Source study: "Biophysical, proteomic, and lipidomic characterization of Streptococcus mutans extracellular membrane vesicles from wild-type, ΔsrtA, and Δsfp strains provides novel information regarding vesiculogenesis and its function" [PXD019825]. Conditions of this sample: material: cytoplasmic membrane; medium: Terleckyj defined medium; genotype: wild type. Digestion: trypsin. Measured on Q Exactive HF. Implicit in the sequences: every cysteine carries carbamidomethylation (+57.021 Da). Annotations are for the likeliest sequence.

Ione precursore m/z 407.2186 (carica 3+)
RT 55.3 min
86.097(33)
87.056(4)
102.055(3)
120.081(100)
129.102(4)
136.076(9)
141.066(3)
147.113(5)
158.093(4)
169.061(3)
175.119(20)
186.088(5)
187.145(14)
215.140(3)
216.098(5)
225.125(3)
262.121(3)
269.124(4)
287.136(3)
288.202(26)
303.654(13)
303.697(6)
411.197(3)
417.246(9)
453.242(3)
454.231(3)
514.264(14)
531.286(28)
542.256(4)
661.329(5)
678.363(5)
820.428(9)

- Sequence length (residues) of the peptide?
  11 residues.

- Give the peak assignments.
  175.119 y1
288.202 y2
417.246 y3
531.286 y4
678.363 y5
820.428 y7
186.088 b2
287.136 b3
514.264 y4-NH3
661.329 y5-NH3
169.061 b2-NH3
269.124 b3-H2O
453.242 b5-H2O
454.231 b5-NH3
158.093 a2
187.145 int TI-CO
215.140 int TI
216.098 int NT
262.121 int FN
86.097 immonium L/I
87.056 immonium N
102.055 immonium E
120.081 immonium F

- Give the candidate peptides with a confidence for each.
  {"ANTIAAFNEIR": "very strong, 99%"}